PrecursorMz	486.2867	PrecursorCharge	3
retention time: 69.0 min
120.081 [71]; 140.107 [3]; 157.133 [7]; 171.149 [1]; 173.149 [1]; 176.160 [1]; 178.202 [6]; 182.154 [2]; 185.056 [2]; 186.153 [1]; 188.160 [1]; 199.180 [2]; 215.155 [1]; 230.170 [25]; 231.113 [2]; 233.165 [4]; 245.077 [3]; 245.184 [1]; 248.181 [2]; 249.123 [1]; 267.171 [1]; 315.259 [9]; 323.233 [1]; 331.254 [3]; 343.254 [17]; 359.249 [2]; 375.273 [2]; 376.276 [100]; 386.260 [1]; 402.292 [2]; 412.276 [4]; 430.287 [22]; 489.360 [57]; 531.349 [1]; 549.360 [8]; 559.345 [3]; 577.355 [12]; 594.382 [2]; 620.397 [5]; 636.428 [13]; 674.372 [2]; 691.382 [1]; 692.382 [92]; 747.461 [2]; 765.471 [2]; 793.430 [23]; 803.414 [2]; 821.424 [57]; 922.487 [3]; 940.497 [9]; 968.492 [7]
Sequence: [TMT6plex]-ISFDEFIK[TMT6plex], 99%
Modified residues: a TMT 6/10/11-plex tag on the N-terminus and a TMT 6/10/11-plex tag on K8 | Chemical formula: C64[13C]8H111N11[15N]2O18 | Matched intensity: 90% | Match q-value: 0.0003 | Protein match: Plastin-2 (Lcp1, Q61233) | Residues whose order the peaks leave open: none
Fragment matches: 120.081 is imm(F); 230.170 is tag ion; 245.077 is DE internal; 245.184 is y2(2+); 315.259 is a1; 343.254 is b1; 359.249 is y1-NH3; 376.276 is y1; 402.292 is a2; 412.276 is b2-H2O; 430.287 is b2; 489.360 is y2; 549.360 is a3; 559.345 is b3-H2O; 577.355 is b3; 636.428 is y3; 674.372 is b4-H2O; 692.382 is b4; 747.461 is y4-H2O; 765.471 is y4; 793.430 is a5; 803.414 is b5-H2O; 821.424 is b5; 940.497 is a6; 968.492 is b6

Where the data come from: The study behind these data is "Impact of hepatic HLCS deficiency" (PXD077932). The specimen is from Mus musculus. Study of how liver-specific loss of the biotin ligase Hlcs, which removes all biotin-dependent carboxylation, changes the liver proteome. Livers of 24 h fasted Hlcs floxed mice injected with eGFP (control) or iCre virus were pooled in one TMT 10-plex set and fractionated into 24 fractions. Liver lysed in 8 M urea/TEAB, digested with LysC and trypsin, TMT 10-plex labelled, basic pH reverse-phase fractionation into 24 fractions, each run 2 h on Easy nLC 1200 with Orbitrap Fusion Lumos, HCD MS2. Sample details: run type: fraction series; material: liver; genotype: Hlcs floxed; time: 24 h fasted; tmt mix: eGFP-injected control and iCre-injected Hlcs liver knockout; fraction: 10. Digestion of the proteins employed trypsin. Measured on Orbitrap Fusion Lumos (HCD).